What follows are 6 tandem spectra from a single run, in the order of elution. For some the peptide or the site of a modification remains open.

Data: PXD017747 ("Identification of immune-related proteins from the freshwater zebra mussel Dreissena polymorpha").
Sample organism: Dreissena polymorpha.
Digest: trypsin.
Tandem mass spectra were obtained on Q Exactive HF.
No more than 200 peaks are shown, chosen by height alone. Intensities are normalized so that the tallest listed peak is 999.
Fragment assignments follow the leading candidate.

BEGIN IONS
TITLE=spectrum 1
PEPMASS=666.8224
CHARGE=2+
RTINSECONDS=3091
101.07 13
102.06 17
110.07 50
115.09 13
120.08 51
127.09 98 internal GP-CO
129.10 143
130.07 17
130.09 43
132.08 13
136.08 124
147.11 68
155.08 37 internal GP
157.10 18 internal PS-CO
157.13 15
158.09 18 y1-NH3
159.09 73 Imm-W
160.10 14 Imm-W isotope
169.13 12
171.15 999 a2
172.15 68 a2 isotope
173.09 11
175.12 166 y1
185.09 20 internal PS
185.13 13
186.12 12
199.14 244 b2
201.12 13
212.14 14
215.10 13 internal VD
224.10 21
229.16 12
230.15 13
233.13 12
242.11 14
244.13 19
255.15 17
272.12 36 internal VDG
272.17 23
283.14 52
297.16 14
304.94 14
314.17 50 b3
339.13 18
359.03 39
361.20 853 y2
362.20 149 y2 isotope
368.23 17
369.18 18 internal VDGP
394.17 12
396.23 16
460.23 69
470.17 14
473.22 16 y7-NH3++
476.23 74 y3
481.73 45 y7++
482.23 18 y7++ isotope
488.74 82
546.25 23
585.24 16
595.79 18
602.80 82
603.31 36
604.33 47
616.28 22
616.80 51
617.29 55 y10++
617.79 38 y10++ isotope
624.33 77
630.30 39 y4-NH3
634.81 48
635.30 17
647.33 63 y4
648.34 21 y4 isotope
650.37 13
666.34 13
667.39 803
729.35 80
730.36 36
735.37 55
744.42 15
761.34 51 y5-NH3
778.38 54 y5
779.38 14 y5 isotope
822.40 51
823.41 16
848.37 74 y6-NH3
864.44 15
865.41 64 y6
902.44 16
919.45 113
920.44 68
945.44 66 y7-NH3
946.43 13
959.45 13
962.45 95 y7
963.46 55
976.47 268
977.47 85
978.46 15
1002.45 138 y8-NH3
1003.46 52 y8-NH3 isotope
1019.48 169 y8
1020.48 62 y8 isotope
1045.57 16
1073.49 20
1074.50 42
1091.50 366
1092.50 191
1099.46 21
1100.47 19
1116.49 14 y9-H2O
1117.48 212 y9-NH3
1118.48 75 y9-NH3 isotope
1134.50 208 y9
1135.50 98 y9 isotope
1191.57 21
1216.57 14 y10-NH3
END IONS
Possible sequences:
1. VVDGPSMK[Carbamyl]DWR (good)
Chemical formula: C57H89N17O18S | Mass error: +0.8 ppm | Backbone bonds with an ion: 10 of 10 | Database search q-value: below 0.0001 | Protein's organism: Dreissena polymorpha | Order not fixed by the main ion series: none

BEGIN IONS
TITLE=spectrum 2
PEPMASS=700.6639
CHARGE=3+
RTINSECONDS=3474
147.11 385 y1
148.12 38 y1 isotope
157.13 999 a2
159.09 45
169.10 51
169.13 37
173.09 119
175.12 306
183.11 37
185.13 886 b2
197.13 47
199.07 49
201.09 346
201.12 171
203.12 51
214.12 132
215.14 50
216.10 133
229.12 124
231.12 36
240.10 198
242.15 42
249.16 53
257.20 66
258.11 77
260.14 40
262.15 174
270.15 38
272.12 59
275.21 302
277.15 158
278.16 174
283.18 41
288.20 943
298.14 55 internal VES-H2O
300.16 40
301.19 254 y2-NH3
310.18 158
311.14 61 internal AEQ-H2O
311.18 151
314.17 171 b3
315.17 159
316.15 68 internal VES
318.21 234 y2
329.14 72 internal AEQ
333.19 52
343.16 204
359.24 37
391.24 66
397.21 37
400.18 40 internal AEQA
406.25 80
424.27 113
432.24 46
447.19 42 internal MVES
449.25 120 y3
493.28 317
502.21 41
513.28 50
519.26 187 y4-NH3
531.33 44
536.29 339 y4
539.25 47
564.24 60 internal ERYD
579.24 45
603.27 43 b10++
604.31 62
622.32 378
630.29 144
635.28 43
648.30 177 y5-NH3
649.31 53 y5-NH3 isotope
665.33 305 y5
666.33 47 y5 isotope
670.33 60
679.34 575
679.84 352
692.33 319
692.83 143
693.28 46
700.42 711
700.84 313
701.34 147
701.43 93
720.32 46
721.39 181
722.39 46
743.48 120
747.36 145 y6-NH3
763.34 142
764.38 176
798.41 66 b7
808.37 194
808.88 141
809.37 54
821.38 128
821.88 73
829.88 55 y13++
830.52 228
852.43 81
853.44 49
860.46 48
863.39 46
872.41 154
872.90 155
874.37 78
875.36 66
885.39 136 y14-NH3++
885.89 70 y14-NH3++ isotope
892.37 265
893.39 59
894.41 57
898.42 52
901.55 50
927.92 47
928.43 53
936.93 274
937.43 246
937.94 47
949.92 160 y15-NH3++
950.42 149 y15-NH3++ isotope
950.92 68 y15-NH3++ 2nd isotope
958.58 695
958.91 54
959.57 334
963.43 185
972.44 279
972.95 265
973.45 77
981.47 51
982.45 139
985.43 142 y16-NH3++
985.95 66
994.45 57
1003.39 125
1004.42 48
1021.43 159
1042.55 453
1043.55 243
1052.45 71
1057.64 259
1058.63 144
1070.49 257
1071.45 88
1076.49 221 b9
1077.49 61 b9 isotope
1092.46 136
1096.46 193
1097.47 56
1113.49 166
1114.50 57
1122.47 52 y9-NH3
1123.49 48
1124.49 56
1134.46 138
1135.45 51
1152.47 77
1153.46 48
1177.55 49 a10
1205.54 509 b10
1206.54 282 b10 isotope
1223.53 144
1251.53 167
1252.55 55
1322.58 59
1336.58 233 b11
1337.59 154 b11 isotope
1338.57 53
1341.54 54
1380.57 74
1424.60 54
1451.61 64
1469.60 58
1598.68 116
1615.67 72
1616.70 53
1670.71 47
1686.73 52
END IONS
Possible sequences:
1. LAEQAERYDEMVESMK[Carbamyl]K (fair)

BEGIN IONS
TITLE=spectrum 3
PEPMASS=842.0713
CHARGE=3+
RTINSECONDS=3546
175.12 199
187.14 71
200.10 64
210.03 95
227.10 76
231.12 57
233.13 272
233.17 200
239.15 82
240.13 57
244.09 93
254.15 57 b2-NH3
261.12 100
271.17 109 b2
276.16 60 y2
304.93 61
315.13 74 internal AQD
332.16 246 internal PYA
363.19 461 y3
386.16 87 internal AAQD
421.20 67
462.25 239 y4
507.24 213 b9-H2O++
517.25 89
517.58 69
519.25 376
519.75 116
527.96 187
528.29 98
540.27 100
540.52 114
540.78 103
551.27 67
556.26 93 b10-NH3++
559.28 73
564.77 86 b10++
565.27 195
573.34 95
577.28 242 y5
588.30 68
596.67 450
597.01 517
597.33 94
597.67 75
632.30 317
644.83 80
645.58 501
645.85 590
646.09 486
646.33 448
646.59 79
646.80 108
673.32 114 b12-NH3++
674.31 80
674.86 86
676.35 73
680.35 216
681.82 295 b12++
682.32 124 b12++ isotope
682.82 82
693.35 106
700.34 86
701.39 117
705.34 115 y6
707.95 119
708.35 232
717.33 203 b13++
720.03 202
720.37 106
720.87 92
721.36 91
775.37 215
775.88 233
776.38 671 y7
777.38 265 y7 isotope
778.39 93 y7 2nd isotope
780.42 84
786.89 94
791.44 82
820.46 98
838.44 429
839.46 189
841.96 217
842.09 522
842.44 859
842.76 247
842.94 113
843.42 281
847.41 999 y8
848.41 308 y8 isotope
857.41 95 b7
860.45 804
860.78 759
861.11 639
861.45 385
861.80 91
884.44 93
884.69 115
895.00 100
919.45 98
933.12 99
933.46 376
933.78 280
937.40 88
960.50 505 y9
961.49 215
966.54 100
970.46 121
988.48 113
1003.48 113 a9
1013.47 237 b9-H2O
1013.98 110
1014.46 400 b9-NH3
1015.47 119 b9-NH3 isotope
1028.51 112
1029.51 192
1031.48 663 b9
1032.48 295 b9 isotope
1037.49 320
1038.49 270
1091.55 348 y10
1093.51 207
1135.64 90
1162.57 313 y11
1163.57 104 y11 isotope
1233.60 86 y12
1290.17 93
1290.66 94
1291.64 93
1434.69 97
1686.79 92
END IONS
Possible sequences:
1. VK[Carbamyl]ADRDESSPYAAMLAAQDVSEK (good)
Chemical formula: C105H170N30O40S | Mass error: +0.4 ppm | Backbone bonds with an ion: 15 of 22 | Order not fixed by the main ion series: V1-K2, A3-E7, E22-K23

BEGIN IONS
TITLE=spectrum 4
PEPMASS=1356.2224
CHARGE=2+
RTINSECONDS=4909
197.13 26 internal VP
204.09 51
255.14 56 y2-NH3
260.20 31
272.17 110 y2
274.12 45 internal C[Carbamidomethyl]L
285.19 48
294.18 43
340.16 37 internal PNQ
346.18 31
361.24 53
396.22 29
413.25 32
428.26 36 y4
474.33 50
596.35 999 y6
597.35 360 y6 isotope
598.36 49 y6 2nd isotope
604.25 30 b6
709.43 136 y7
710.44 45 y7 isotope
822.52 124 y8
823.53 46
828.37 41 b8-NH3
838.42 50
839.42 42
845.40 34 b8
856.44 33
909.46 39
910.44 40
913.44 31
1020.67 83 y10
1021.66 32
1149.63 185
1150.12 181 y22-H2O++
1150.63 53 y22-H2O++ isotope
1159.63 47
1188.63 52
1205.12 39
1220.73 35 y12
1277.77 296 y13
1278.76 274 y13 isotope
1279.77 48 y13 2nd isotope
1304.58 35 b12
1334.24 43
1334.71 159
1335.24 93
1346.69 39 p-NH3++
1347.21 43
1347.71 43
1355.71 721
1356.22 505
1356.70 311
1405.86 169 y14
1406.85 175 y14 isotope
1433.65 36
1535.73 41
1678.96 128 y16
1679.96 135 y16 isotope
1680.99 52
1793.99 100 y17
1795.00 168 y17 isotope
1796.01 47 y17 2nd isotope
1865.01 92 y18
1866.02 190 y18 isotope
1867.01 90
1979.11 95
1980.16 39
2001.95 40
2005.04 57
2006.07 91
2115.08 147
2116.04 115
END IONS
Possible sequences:
1. GFMGPNQLADC[Carbamidomethyl]LKGAEVVLIPAGVPR with an M+2 precursor (good)
Chemical formula: C120H197N33O34S2 | Backbone bonds with an ion: 13 of 25 | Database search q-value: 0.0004 | Protein's organism: Dreissena polymorpha | Order not fixed by the main ion series: G1-N6, Q7-L8, C11-L12, A15-E16, P21-A22, G23-V24, P25-R26

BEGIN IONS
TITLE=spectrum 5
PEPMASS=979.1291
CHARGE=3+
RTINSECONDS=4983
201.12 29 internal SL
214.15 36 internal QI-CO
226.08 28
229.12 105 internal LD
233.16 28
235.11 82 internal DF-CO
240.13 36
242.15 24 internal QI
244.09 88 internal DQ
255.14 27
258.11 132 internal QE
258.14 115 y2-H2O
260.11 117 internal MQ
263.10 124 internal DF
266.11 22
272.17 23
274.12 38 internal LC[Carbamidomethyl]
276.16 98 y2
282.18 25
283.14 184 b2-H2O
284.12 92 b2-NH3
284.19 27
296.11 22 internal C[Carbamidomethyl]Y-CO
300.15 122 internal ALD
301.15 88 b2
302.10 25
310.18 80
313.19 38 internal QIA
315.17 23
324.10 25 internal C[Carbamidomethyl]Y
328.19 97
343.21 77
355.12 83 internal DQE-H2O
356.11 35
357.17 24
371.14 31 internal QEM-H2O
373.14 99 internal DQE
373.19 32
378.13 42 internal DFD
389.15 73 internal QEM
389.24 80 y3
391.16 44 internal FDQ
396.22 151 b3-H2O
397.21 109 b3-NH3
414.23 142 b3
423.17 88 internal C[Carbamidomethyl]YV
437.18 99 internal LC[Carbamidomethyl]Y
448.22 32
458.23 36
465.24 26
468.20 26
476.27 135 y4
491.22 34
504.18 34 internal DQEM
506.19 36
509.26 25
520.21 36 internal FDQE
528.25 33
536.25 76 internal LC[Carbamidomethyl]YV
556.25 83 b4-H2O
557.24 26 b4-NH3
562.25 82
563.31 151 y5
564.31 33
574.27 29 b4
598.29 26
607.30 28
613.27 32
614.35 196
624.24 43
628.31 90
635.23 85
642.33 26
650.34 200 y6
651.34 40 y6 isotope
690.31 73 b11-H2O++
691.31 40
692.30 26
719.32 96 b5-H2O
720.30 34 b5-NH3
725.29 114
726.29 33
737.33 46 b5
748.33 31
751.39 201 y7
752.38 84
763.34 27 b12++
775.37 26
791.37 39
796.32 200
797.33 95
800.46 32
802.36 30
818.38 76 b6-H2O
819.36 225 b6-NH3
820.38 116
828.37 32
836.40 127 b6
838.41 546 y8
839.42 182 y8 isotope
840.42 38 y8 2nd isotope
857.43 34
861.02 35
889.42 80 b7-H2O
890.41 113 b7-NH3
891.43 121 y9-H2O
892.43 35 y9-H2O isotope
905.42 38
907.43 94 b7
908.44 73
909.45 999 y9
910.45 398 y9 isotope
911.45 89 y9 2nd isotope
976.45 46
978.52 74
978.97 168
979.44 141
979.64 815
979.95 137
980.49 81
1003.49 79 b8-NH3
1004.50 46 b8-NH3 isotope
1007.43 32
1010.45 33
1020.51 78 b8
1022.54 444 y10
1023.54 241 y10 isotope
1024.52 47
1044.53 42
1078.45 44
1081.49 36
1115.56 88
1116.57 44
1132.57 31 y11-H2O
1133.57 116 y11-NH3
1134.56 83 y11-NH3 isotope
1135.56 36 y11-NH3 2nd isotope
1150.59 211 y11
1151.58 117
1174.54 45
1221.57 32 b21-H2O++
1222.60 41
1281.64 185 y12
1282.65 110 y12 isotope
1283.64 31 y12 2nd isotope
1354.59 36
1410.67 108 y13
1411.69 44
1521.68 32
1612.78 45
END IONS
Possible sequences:
1. EK[Carbamyl]LC[Carbamidomethyl]YVALDFDQEMQIASTSSSLEK (good)
Chemical formula: C125H199N31O46S2 | Mass error: +0.9 ppm | Backbone bonds with an ion: 19 of 24 | Protein's organism: Dreissena polymorpha | Order not fixed by the main ion series: E1-K2, D9-Q12, E24-K25

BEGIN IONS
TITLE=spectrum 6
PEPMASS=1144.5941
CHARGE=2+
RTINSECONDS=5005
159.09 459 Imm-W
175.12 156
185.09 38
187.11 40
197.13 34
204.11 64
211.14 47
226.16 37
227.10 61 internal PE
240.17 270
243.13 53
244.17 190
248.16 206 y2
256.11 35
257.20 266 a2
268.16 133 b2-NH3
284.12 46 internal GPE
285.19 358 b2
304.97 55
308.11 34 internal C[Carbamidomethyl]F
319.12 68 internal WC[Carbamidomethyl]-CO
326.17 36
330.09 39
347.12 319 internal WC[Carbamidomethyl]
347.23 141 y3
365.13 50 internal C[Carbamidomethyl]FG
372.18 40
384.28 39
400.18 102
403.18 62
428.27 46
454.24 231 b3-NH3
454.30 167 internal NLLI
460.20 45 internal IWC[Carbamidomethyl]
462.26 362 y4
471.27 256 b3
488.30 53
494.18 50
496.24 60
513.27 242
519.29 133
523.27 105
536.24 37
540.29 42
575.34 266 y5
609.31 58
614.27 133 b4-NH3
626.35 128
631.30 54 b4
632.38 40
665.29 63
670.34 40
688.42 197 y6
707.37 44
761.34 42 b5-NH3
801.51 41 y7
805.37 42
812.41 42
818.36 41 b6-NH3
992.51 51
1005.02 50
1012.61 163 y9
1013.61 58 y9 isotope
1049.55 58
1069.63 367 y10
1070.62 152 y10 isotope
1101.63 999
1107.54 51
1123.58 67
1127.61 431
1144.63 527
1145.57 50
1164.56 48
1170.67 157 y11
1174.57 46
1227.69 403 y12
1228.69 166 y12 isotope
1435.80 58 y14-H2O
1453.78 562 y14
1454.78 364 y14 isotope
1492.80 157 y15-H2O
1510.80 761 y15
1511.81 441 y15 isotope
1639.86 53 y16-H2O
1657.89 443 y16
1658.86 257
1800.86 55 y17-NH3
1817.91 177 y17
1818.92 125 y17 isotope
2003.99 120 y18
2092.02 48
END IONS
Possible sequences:
1. K[Carbamyl]IWC[Carbamidomethyl]FGPEGTGPNLLIDVTK (good)
Chemical formula: C104H162N26O30S | Mass error: +2.9 ppm | Backbone bonds with an ion: 15 of 19 | Protein's organism: Dreissena polymorpha | Order not fixed by the main ion series: K1-I2, P7-E8, P12-N13, T19-K20